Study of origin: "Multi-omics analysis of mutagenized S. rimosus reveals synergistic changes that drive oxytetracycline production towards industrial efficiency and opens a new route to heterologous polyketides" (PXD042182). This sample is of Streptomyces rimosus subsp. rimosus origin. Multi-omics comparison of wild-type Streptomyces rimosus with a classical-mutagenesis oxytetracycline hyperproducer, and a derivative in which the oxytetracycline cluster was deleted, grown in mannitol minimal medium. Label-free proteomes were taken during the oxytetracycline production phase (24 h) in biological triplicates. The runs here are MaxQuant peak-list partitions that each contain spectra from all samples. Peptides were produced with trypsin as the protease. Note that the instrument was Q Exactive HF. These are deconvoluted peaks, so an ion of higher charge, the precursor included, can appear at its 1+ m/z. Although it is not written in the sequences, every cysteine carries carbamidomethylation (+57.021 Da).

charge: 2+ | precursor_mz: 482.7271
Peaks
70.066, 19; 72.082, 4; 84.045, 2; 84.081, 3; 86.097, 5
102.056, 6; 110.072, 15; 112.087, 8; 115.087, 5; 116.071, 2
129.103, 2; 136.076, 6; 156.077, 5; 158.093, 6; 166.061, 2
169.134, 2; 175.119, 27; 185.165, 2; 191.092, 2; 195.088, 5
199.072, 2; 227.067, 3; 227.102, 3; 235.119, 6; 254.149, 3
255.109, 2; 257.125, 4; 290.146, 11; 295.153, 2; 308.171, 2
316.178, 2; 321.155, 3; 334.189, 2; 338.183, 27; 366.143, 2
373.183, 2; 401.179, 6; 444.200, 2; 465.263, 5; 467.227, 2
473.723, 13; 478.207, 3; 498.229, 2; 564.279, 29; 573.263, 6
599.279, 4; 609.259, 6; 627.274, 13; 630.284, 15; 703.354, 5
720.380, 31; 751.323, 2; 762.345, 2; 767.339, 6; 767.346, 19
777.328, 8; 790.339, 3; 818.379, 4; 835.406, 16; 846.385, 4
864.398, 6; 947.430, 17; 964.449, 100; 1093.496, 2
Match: EDRPEYR (secure)
Chemical formula: C40H61N13O15
Theoretical neutral mass: 963.4410 Da
Bond coverage: 6 of 6
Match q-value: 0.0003
Observed mass: 963.440 Da
Marked peaks: 70.066 imm(P), 84.045 imm(E-H2O), 102.056 a(1), 112.087 imm(R-NH3), 136.076 imm(Y), 158.093 y(1)-NH3, 175.119 y(1), 227.067 b(2)-H2O, 227.102 internal PE, 321.155 y(2)-NH3, 338.183 y(2), 373.183 a(3), 401.179 b(3), 467.227 y(3), 473.723 p-H2O++, 498.229 b(4), 564.279 y(4), 599.279 a(5), 609.259 b(5)-H2O, 627.274 b(5), 703.354 y(5)-NH3, 720.380 y(5), 762.345 a(6), 790.339 b(6), 818.379 y(6)-NH3, 835.406 y(6), 964.449 p